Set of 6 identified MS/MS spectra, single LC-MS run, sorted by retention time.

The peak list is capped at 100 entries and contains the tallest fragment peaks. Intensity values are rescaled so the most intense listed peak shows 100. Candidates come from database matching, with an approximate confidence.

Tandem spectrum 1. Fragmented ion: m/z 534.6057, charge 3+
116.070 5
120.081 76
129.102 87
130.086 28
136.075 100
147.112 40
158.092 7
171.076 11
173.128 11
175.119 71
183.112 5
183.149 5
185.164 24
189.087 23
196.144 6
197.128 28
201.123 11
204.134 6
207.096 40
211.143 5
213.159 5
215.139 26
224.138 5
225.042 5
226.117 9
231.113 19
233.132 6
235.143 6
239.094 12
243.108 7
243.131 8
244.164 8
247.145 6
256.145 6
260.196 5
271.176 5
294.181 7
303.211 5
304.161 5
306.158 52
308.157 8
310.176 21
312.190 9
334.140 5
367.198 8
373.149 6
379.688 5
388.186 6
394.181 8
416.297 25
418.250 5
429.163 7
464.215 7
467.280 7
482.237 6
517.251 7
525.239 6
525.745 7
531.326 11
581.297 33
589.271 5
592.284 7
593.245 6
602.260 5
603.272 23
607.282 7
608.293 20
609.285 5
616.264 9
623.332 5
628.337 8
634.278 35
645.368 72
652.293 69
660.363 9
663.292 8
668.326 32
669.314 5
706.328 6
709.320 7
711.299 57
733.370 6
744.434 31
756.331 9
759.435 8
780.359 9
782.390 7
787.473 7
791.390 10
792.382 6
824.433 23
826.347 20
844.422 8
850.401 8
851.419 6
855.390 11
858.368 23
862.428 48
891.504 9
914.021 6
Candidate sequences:
  HQQSTEFVNDLKR, 99%
Modified residues: none
Intensity explained: 24%
Organism: Mytilus edulis
Peak annotations:
- imm. F, 120.081
- y5, 645.368
- y1, 175.119
- b6, 711.299
- y6, 744.434
- y3, 416.297
- b7, 858.368
- y4, 531.326
- y7, 891.504
- b3, 394.181
- y5-NH3, 628.337
- y1-NH3, 158.092
- y2, 303.211

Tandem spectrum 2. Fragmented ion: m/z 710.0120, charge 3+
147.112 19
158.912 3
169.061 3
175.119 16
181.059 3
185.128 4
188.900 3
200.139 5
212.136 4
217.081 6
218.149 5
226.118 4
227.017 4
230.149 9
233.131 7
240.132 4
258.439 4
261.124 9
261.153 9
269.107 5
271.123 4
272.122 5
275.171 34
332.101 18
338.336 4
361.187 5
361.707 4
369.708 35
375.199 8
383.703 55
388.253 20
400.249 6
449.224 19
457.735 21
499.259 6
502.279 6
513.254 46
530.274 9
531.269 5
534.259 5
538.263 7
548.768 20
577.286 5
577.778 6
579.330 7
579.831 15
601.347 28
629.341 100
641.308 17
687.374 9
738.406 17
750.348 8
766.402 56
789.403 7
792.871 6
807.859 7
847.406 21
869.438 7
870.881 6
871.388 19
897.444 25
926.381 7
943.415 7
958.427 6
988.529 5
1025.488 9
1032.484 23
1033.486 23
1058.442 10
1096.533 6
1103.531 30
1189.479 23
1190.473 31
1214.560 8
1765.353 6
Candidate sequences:
  MREIVHMQAGQC(cam)GNQIGAK, 99%
Modified residues: carbamidomethylation on C12
Intensity explained: 64%
Peak annotations:
- b5, 629.341
- b6, 766.402
- b6++, 383.703
- b8++, 513.254
- y3, 275.171
- y11, 1103.531
- a5, 601.347
- b7, 897.444
- y10 M+1, 1033.486
- y10, 1032.484
- y8, 847.406
- y4, 388.253
- b9++, 548.768
- y1, 147.112
- b7++, 449.224
- int(C(cam)GN), 332.101
- a6, 738.406
- b11++, 641.308
- b8, 1025.488
- b4, 530.274
- y7, 687.374
- y12-NH3, 1214.560
- y14++, 750.348
- a4, 502.279
- b15++, 870.881
- b9, 1096.533
- y9-NH3, 958.427
- b10++, 577.286
- y2, 218.149
- y2-H2O, 200.139
- int(HM), 269.107
- b2-NH3, 271.123

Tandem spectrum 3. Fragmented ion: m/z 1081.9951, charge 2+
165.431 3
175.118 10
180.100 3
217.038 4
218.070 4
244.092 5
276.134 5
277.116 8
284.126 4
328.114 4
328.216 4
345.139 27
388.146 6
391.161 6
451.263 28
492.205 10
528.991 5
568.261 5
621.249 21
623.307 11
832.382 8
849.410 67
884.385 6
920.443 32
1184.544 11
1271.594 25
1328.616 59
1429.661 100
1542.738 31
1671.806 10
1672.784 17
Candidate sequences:
  TDQFEITGSTYAPEGDIYR, 99%
Modified residues: none
Intensity explained: 89%
Organism: Mytilus edulis
Peak annotations:
- y13, 1429.661
- y7, 849.410
- y12, 1328.616
- y8, 920.443
- y14, 1542.738
- y3, 451.263
- b3, 345.139
- y11, 1271.594
- b5, 621.249
- y5, 623.307
- y10, 1184.544
- b4, 492.205
- y15, 1671.806
- y1, 175.118
- y7-NH3, 832.382
- int(FE), 277.116
- int(DQF), 391.161
- int(QF), 276.134
- int(DQ), 244.092
- b3-NH3, 328.114

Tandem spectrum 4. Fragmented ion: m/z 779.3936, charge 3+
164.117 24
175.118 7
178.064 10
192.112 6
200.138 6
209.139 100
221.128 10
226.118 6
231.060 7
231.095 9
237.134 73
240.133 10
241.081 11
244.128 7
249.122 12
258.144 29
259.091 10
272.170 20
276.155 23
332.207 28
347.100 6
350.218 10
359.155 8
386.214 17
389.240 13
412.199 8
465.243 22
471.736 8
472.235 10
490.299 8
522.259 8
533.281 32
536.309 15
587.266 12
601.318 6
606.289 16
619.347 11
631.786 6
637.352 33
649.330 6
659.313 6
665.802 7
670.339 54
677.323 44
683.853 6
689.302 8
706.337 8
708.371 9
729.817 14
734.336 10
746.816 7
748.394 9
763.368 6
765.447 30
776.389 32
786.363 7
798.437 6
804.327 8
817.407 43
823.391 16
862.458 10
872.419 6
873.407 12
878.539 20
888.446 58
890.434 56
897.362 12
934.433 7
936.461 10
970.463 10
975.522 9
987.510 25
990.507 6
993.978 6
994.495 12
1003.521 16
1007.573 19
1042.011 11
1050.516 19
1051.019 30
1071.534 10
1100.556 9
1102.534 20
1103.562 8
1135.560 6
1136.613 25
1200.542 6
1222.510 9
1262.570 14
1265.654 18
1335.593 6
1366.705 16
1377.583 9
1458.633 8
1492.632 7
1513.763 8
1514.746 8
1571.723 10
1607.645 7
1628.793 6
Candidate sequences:
  HVLDKDDFTEEELKTFIEK, 99%
Modified residues: none
Intensity explained: 50%
Organism: Mytilus edulis
Peak annotations:
- a2, 209.139
- b2, 237.134
- y5, 637.352
- y6, 765.447
- y17++ M+1, 1051.019
- y2-H2O, 258.144
- b3-H2O, 332.207
- y9, 1136.613
- y2, 276.155
- b4, 465.243
- y7, 878.539
- y8, 1007.573
- y17++, 1050.516
- y10, 1265.654
- y11, 1366.705
- b7, 823.391
- y4, 536.309
- b12++, 729.817
- y3, 389.240
- int(FT), 249.122
- y17-NH3++, 1042.011
- y5-H2O, 619.347
- int(EE-H2O), 241.081
- int(FT-CO), 221.128
- y15++, 936.461
- int(EE), 259.091
- int(LDKD), 472.235
- b3, 350.218
- b13, 1571.723
- b8, 970.463
- b6, 708.371
- y12-H2O++, 748.394
- int(TE), 231.095
- int(DKD), 359.155
- y12, 1513.763
- int(LKTF), 490.299
- b7++, 412.199
- b12, 1458.633
- b13++, 786.363
- int(DK), 244.128
- int(DD), 231.060
- y14++, 872.419
- y16++, 993.978
- y13, 1628.793
- b10, 1200.542
- y11++, 683.853
Likely co-fragmented peptide: KGSEGFAVNLC(cam)C(cam)GEDDDC(cam)DVAFHFNPR (4+, m/z 779.83): y1 175.118, y2 272.170, y3 386.214, y4 533.281, b6 606.289, y5 670.339, b7 677.323, b8 776.389, y6 817.407, y7 888.446, b9 890.434, y8 987.510, b10 1003.521, y9 1102.534, y10 1262.570, y13 1607.645

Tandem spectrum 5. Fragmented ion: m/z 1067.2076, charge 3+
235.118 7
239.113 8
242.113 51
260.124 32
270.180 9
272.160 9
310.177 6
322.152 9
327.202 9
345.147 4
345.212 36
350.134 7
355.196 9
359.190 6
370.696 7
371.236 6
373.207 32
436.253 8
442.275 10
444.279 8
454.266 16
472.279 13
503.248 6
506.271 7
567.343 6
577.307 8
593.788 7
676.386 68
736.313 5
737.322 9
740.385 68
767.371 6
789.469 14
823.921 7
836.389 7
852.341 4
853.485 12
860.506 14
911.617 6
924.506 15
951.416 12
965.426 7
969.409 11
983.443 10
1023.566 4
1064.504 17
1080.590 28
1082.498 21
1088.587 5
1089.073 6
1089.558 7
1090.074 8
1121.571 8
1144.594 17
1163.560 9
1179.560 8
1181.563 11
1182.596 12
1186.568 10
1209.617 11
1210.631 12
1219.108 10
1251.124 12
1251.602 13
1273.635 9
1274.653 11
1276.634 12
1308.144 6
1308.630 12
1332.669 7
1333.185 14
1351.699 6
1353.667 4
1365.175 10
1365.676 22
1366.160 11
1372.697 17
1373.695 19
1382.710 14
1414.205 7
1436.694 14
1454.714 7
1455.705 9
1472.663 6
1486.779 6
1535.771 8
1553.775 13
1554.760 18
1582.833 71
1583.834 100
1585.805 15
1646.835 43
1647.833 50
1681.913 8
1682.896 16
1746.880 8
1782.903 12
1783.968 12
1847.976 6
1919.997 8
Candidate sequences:
  TTGIVLDSGDGVTHTVPIYEGYALPHAIM(ox)R, 99%
Modified residues: oxidation on M29
Intensity explained: 61%
Peak annotations:
- y14-CH4SO M+1, 1583.834
- y14-CH4SO, 1582.833
- y6, 740.385
- y6-CH4SO, 676.386
- b3-H2O, 242.113
- y14 M+1, 1647.833
- y14, 1646.835
- a4, 345.212
- b4, 373.207
- b3, 260.124
- y10-CH4SO, 1080.590
- y12-CH4SO M+1, 1373.695
- y12-CH4SO, 1372.697
- y10, 1144.594
- b5-H2O, 454.266
- y8, 924.506
- y7-CH4SO, 789.469
- y12, 1436.694
- y8-CH4SO, 860.506
- b5, 472.279
- b16, 1553.775
- y4-CH4SO, 442.275
- y11, 1273.635
- b4-H2O, 355.196
- int(TGI), 272.160
- y2, 322.152
- int(GIV), 270.180
- a5, 444.279
- y15-CH4SO, 1681.913
- b16-H2O, 1535.771
- y26++, 1414.205
- int(YEG), 350.134
- y14++, 823.921
- y6++, 370.696
- b15, 1454.714
- y4, 506.271
- int(PIYE), 503.248
- b6-H2O, 567.343
- y24++, 1308.144
- b14, 1353.667
- y9-CH4SO, 1023.566

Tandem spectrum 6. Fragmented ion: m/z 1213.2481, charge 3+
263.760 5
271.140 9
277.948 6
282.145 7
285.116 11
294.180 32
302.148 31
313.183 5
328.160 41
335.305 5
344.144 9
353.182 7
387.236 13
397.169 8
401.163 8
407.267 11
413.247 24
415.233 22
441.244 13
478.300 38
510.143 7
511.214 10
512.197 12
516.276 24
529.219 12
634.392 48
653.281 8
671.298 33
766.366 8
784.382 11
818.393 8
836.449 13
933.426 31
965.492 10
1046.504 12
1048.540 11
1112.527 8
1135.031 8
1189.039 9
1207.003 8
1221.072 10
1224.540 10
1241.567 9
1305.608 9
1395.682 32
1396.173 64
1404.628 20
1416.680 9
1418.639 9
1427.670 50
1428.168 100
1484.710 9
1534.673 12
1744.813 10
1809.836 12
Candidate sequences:
  AAQGIDDIPFGITSNTDIFKEYEM(ox)ESDGVALFK, 90%
Modified residues: oxidation on M24
Intensity explained: 72%
Organism: Mytilus edulis
Peak annotations:
- y25++ M+1, 1428.168
- y25-CH4SO++ M+1, 1396.173
- y25++, 1427.670
- y6, 634.392
- b4, 328.160
- y4, 478.300
- b7, 671.298
- y2, 294.180
- y25-CH4SO++, 1395.682
- int(PFG), 302.148
- a5, 413.247
- int(PFGIT), 516.276
- int(IPFG), 415.233
- y12, 1404.628
- b5, 441.244
- y8, 836.449
- b8, 784.382
- y3, 407.267
- y11-NH3, 1224.540
- y9, 965.492
- b3, 271.140
- int(IDD), 344.144
- y23++, 1305.608
- y11, 1241.567
- b7-H2O, 653.281
- y10, 1112.527
- int(GIDD), 401.163
- b8-H2O, 766.366

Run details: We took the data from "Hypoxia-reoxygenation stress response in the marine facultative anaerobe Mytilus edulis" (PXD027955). The biological source of the sample is Mytilus edulis. Sample conditions: material: digestive gland mitochondria; extract: phosphoprotein enrichment; treatment: normoxic control. The proteins were cleaved with trypsin. Note that the instrument was Q Exactive.